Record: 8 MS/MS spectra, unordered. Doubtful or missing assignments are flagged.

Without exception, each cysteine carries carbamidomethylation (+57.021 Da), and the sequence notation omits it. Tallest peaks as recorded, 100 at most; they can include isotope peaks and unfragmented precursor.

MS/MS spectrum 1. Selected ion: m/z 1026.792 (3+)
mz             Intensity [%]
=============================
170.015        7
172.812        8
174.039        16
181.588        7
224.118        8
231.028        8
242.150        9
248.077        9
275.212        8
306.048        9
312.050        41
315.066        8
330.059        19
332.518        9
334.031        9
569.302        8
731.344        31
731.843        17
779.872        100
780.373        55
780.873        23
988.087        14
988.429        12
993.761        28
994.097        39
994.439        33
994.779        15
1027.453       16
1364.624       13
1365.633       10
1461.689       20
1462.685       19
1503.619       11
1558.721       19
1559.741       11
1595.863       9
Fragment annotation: no assignments
Best candidate: none found

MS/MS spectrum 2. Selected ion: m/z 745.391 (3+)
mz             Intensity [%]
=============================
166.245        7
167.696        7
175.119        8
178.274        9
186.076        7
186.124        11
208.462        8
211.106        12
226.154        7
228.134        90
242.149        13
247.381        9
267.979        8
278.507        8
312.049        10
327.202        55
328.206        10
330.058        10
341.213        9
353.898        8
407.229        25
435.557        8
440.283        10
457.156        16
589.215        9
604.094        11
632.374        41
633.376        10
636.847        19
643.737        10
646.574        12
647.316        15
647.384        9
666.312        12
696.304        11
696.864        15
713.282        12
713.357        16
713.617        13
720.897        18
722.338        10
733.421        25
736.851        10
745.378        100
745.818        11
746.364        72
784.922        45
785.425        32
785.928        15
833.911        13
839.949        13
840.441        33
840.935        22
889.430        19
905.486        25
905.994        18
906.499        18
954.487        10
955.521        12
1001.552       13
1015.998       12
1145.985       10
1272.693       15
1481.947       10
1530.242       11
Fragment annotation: no assignments
Best candidate: none found

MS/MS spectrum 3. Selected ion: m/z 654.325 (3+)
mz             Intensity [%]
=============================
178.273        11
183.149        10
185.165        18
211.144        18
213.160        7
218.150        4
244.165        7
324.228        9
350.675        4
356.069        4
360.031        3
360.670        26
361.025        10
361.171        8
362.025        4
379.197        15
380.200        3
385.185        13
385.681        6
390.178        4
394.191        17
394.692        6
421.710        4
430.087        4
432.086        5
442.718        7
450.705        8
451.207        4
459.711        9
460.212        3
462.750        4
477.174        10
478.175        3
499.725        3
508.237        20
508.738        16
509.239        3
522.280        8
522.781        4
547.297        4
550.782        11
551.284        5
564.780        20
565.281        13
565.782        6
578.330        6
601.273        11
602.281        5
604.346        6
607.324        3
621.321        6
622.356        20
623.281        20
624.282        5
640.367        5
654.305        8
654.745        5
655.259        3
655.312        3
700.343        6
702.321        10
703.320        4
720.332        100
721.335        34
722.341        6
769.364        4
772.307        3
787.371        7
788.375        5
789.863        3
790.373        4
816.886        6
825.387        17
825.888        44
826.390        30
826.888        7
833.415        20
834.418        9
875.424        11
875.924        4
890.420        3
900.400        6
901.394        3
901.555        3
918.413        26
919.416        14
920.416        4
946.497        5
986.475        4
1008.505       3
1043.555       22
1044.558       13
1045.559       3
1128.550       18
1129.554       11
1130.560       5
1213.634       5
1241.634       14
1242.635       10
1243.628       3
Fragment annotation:
244.17	y2
623.28	y5
720.33	y6
360.67	y6(2+)
833.42	y7
946.50	y8
1043.56	y9
522.28	y9(2+)
601.27	b5
700.34	b6
350.68	b6(2+)
787.37	b7
394.19	b7(2+)
918.41	b8
459.71	b8(2+)
508.24	b9(2+)
1128.55	b10
564.78	b10(2+)
1241.63	b11
621.32	b11(2+)
622.36	y6-98
702.32	y6-18
769.36	b7-18
385.19	b7-18(2+)
385.68	b7-17(2+)
900.40	b8-18
450.71	b8-18(2+)
499.73	b9-17(2+)
379.20	a3
890.42	a8
1213.63	a11
183.15	int PL-28
211.14	int PL
324.23	int PLL
477.17	int PPTT[Phospho]
361.17	y6(2+)+i
380.20	a3+i
394.69	b7(2+)+i
451.21	b8-18(2+)+i
460.21	b8(2+)+i
478.18	int PPTT[Phospho]+i
508.74	b9(2+)+i
509.24	b9(2+)+2i
522.78	y9(2+)+i
565.28	b10(2+)+i
565.78	b10(2+)+2i
602.28	b5+i
624.28	y5+i
703.32	y6-18+i
721.34	y6+i
722.34	y6+2i
788.38	b7+i
834.42	y7+i
901.39	b8-18+i
919.42	b8+i
920.42	b8+2i
1044.56	y9+i
1045.56	y9+2i
1129.55	b10+i
1130.56	b10+2i
1242.64	b11+i
1243.63	b11+2i
Best candidate: KYDGHVSMPLLPPTT[Phospho]PK
Conf.: 85%
Could also be: KYDGHVSMPLLPPT[Phospho]TPK 15%
The doubt is over which residue is modified.

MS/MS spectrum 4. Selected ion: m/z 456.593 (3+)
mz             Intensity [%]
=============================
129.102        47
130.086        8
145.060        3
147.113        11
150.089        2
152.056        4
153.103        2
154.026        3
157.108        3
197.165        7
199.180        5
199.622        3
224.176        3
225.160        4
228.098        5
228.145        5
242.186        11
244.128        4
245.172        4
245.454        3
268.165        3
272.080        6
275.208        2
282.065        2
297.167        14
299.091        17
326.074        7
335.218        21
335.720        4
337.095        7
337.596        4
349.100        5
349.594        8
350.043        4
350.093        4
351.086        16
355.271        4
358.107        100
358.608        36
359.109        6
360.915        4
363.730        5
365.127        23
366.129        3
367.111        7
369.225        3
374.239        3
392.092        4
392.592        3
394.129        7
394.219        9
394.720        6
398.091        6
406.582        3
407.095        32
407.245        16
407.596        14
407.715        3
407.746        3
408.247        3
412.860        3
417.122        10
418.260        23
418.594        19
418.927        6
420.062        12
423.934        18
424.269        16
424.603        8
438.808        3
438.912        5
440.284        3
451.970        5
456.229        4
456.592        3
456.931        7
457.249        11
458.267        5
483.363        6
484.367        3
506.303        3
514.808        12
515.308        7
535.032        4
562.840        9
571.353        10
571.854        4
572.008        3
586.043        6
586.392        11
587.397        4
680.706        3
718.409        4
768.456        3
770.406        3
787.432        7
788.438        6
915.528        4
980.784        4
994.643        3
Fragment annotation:
147.11	y1
374.24	y3
718.41	y6
242.19	b2
355.27	b3
483.36	b4
129.10	y1-18
130.09	y1-17
244.13	y2-17
787.43	y7-98
394.22	y7-98(2+)
915.53	y8-98
458.27	y8-98(2+)
514.81	y9-98(2+)
571.35	y10-98(2+)
224.18	b2-18
225.16	b2-17
768.46	b7-98
423.93	precursor-98(3+)
456.59	precursor(3+)
394.72	y7-98(2+)+i
424.27	precursor-98(3+)+i
424.60	precursor-98(3+)+2i
484.37	b4+i
515.31	y9-98(2+)+i
571.85	y10-98(2+)+i
788.44	y7-98+i
Best candidate: KIIKS[Phospho]SEKLNK
Conf.: 85%
Could also be: KIIKSS[Phospho]EKLNK 10%
The doubt is over which residue is modified.

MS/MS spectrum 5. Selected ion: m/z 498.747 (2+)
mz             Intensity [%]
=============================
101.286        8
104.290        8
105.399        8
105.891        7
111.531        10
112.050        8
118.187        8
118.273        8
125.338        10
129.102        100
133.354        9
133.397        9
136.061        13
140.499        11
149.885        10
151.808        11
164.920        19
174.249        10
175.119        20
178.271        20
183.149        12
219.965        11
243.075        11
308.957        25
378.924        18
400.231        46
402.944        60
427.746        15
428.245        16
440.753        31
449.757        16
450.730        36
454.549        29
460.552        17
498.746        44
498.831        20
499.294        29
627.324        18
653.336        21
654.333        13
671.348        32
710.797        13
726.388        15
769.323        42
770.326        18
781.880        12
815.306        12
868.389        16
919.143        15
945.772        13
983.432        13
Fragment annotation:
175.12	y1
400.23	y3
769.32	y6
868.39	y7
671.35	y6-98
449.76	precursor-98(2+)
498.75	precursor(2+)
770.33	y6+i
Best candidate: KVSTT[Phospho]PQR
Conf.: 65%
Could also be: KVS[Phospho]TTPQR 15%; KVST[Phospho]TPQR 15%
The doubt is over which residue is modified.

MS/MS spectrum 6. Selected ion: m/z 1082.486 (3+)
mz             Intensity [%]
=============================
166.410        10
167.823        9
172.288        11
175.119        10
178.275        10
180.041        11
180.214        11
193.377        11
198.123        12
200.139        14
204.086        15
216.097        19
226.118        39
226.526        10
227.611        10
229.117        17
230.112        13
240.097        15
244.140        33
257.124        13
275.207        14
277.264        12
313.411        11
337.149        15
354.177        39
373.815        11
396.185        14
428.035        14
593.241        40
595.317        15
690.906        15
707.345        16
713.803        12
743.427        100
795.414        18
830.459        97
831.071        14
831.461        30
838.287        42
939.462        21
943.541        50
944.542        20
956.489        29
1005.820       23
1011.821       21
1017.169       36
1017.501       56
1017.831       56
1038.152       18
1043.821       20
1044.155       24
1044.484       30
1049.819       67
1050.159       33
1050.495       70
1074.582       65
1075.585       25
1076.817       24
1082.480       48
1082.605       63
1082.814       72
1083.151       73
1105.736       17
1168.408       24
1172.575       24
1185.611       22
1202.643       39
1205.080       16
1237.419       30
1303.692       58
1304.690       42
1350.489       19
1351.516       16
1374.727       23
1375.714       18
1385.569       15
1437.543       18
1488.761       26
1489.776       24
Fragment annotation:
275.21	y2
743.43	y6
830.46	y7
943.54	y8
1074.58	y9
1202.64	y10
1303.69	y11
1374.73	y12
1488.76	y13
795.41	y14(2+)
939.46	y17(2+)
244.14	b2
838.29	b6
1168.41	b9
1185.61	y10-17
593.24	b5-98
1237.42	b10-18
1437.54	b12-18
1049.82	precursor-98(3+)
1076.82	precursor-17(3+)
1082.48	precursor(3+)
216.10	int TN
230.11	int TQ
831.46	y7+i
944.54	y8+i
1050.16	precursor-98(3+)+i
1050.50	precursor-98(3+)+2i
1075.59	y9+i
1082.81	precursor(3+)+i
1083.15	precursor(3+)+2i
1304.69	y11+i
1375.71	y12+i
1489.78	y13+i
Best candidate: RSS[Phospho]S[Phospho]LFSNESISNSTNATQMLSPEEIKK
Conf.: 50%
Could also be: RS[Phospho]SS[Phospho]LFSNESISNSTNATQMLSPEEIKK 25%; RS[Phospho]S[Phospho]SLFSNESISNSTNATQMLSPEEIKK 20%
The doubt is over which residue is modified.

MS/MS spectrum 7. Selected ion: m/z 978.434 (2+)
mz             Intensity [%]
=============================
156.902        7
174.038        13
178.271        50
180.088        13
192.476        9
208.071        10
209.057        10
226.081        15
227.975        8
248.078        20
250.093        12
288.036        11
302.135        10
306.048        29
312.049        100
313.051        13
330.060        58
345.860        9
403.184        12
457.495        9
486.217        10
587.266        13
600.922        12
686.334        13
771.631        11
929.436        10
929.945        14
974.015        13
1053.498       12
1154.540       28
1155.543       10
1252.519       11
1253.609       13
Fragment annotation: no assignments
Best candidate: not identified

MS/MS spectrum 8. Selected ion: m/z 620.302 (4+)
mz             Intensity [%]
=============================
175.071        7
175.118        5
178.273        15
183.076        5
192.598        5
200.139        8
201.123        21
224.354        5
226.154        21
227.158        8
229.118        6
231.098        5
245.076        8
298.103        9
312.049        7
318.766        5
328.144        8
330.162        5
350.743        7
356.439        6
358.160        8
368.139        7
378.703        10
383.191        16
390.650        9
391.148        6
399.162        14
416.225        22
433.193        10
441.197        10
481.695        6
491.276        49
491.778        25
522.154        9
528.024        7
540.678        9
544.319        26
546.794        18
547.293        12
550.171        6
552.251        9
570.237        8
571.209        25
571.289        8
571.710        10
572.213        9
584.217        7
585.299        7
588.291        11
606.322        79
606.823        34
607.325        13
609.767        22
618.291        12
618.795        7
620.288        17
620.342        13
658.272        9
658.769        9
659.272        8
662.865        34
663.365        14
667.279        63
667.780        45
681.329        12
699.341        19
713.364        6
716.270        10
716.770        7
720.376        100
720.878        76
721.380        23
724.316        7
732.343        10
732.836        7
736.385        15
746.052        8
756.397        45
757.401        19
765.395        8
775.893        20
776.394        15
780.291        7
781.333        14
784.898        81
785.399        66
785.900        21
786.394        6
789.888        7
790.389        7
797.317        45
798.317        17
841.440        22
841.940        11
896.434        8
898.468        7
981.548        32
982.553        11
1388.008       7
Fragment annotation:
175.12	y1
416.23	y4
544.32	y5
756.40	y7
378.70	y7(2+)
981.55	y9
491.28	y9(2+)
606.32	y11(2+)
662.87	y12(2+)
720.38	y13(2+)
784.90	y14(2+)
841.44	y15(2+)
898.47	y16(2+)
175.07	b2
797.32	b7
399.16	b7(2+)
546.79	y10-18(2+)
775.89	y14-18(2+)
585.30	b6-98
699.34	b7-98
780.29	b7-17
390.65	b7-17(2+)
201.12	int DI-28
226.15	int PK
229.12	int DI
231.10	int TE
245.08	int ED
328.14	int TEP
330.16	int DIT
358.16	int IED
227.16	int PK+i
391.15	b7-17(2+)+i
491.78	y9(2+)+i
547.29	y10-18(2+)+i
606.82	y11(2+)+i
607.33	y11(2+)+2i
663.37	y12(2+)+i
720.88	y13(2+)+i
721.38	y13(2+)+2i
757.40	y7+i
776.39	y14-18(2+)+i
785.40	y14(2+)+i
785.90	y14(2+)+2i
786.39	y14(2+)+3i
798.32	b7+i
841.94	y15(2+)+i
982.55	y9+i
Best candidate: SSS[Phospho]KNVNIEDITEPKPDKPSGR
Conf.: 70%
Could also be: SS[Phospho]SKNVNIEDITEPKPDKPSGR 20%; S[Phospho]SSKNVNIEDITEPKPDKPSGR 10%
The doubt is over which residue is modified.

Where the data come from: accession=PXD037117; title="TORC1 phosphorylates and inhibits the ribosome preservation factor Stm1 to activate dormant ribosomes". The study covers Saccharomyces cerevisiae and Homo sapiens. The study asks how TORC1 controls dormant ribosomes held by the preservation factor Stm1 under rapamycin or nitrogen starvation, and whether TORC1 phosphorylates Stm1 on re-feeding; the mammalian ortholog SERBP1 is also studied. Spectra from Orbitrap Fusion Lumos.